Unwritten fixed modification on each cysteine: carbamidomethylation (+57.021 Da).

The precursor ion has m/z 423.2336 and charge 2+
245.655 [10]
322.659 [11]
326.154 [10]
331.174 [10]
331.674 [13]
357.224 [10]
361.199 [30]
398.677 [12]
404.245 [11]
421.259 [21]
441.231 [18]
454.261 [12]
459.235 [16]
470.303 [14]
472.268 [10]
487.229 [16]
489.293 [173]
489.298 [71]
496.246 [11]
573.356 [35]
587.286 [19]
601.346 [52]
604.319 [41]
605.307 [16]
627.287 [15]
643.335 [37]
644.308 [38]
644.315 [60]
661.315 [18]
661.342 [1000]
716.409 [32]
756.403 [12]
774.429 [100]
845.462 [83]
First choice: AIGDKWR, 0.99
PTMs: none
Monoisotopic mass: 844.4555 Da
Precursor mass error: -3.4 ppm
Explained intensity: 78%
Bonds covered: 5 of 6
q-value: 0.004
Fragment assignments:
245.655 [10] [n/a]
322.659 [11] [y5-NH3++]
326.154 [10] [n/a]
331.174 [10] [y5++]
331.674 [13] [n/a]
357.224 [10] [n/a]
361.199 [30] [y2+]
398.677 [12] [n/a]
404.245 [11] [n/a]
421.259 [21] [n/a]
441.231 [18] [n/a]
454.261 [12] [n/a]
459.235 [16] [n/a]
470.303 [14] [n/a]
472.268 [10] [y3-NH3+]
487.229 [16] [GDKW internal]
489.293 [173] [y3+]
489.298 [71] [n/a]
496.246 [11] [n/a]
573.356 [35] [n/a]
587.286 [19] [y4-NH3+]
601.346 [52] [n/a]
604.319 [41] [y4+]
605.307 [16] [n/a]
627.287 [15] [n/a]
643.335 [37] [y5-H2O+]
644.308 [38] [n/a]
644.315 [60] [y5-NH3+]
661.315 [18] [n/a]
661.342 [1000] [y5+]
716.409 [32] [n/a]
756.403 [12] [n/a]
774.429 [100] [y6+]
845.462 [83] [parent+]

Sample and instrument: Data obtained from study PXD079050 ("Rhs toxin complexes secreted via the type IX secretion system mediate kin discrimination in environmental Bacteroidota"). Derived from Chryseobacterium nematophagum. Sample details: material: culture supernatant (secreted proteins); time: overnight culture; extract: TCA precipitation. Proteolysis: trypsin. Instrument of acquisition: timsTOF HT.